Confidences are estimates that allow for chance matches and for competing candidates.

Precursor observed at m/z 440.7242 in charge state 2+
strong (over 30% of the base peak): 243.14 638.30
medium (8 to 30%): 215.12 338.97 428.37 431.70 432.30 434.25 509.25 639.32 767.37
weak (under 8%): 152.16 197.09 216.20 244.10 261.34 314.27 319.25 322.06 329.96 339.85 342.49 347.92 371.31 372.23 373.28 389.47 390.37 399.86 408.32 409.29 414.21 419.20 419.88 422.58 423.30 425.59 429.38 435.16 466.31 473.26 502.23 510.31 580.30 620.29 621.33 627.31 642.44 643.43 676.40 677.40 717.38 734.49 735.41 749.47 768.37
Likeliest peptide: LEETFNK - high, 99%
Precursor mass error: +0.1 ppm; Intensity explained: 65%; Bond coverage: 4 of 6; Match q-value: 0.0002; Neutral mass: 879.434 Da; Residues the ladder does not order: F5-K7
Peak identities: 408.32 = y3; 509.25 = y4; 638.30 = y5; 767.37 = y6; 243.14 = b2; 372.23 = b3; 473.26 = b4; 215.12 = a2; 431.70 = parent-H2O^2; 373.28 = b3 M+1; 409.29 = y3 M+1; 510.31 = y4 M+1; 639.32 = y5 M+1; 768.37 = y6 M+1

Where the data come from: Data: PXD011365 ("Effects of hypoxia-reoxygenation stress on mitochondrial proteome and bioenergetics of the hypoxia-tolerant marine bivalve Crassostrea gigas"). The sample was taken from Magallana gigas. Sample details: material: gill mitochondria; extract: phosphoprotein-enriched mitochondrial proteins. Proteins were subjected to digestion with trypsin. The fragment scans are low resolution (about ±0.5 m/z).